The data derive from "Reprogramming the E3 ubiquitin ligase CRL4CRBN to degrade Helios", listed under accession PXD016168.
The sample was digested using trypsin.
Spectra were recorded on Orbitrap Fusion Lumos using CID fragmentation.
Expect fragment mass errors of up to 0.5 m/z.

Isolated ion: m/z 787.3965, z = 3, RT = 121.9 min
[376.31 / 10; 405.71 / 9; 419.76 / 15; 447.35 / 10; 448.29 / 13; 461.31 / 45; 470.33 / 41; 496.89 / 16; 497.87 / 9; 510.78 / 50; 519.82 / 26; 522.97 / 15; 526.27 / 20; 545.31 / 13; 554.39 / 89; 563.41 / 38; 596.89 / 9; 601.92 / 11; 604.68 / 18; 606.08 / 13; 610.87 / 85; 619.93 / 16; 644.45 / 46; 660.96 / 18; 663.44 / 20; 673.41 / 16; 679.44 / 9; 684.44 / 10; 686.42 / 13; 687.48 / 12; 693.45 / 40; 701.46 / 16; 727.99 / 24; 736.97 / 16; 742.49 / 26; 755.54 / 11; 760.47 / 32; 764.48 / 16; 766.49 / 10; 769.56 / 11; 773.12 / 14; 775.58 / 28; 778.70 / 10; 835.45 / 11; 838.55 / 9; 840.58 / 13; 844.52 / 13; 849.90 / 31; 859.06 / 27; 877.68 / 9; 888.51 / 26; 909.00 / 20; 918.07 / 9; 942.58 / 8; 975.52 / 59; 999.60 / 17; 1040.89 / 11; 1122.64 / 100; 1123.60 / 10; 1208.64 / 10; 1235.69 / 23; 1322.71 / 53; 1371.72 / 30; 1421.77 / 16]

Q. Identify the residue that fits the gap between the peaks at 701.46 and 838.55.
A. Taking the difference yields 137.09, in agreement with histidine (H), residue mass 137.06.

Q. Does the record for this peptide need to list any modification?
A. Yes, as follows: a TMT 6/10/11-plex tag on the N-terminus.

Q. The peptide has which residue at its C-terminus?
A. Arginine, i.e. R.

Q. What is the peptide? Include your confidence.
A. (+229.16)-EAVDGHTVSIFSQSFYTSR
Certainty: 99%

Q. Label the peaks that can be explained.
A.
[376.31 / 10 ?; 405.71 / 9 ?; 419.76 / 15 b6^2; 447.35 / 10 ?; 448.29 / 13 ?; 461.31 / 45 ?; 470.33 / 41 b7^2; 496.89 / 16 ?; 497.87 / 9 ?; 510.78 / 50 ?; 519.82 / 26 b8^2; 522.97 / 15 ?; 526.27 / 20 y4; 545.31 / 13 ?; 554.39 / 89 y14^3 or b9-H2O^2; 563.41 / 38 b9^2; 596.89 / 9 ?; 601.92 / 11 ?; 604.68 / 18 ?; 606.08 / 13 ?; 610.87 / 85 b10-H2O^2; 619.93 / 16 b10^2; 644.45 / 46 b4; 660.96 / 18 ?; 663.44 / 20 ?; 673.41 / 16 y5; 679.44 / 9 ?; 684.44 / 10 b11-H2O^2 or b5-NH3; 686.42 / 13 ?; 687.48 / 12 ?; 693.45 / 40 b11^2; 701.46 / 16 b5; 727.99 / 24 b12-H2O^2; 736.97 / 16 b12^2; 742.49 / 26 ?; 755.54 / 11 ?; 760.47 / 32 y6; 764.48 / 16 ?; 766.49 / 10 ?; 769.56 / 11 ?; 773.12 / 14 ?; 775.58 / 28 ?; 778.70 / 10 ?; 835.45 / 11 ?; 838.55 / 9 b6; 840.58 / 13 ?; 844.52 / 13 b14^2; 849.90 / 31 ?; 859.06 / 27 y15^2; 877.68 / 9 ?; 888.51 / 26 y7; 909.00 / 20 b15-H2O^2; 918.07 / 9 b15^2; 942.58 / 8 ?; 975.52 / 59 y8; 999.60 / 17 b16^2; 1040.89 / 11 ?; 1122.64 / 100 y9; 1123.60 / 10 y9 13C; 1208.64 / 10 ?; 1235.69 / 23 y10; 1322.71 / 53 y11; 1371.72 / 30 ?; 1421.77 / 16 y12]

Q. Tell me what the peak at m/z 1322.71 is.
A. The ion y11 accounts for m/z 1322.71: the last 11 residues (SIFSQSFYTSR), charge 1+.